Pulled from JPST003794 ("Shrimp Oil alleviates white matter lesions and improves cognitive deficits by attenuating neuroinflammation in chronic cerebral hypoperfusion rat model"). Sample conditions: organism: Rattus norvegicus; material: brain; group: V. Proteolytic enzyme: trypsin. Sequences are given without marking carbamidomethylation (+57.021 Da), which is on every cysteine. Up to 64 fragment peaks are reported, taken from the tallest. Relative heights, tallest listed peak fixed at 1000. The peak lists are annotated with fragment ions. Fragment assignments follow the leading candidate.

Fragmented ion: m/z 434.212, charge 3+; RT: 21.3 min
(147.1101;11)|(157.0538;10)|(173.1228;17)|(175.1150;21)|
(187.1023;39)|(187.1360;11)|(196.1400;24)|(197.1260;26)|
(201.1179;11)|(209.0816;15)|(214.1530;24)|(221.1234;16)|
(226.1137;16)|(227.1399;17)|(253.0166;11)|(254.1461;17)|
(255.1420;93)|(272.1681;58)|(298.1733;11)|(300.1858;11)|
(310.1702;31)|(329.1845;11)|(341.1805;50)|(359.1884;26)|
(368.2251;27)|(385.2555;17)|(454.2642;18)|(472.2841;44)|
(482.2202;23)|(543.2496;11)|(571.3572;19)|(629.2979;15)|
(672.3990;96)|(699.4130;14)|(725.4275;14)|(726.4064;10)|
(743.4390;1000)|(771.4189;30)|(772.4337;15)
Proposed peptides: unidentified
Measured neutral mass: 1299.614 Da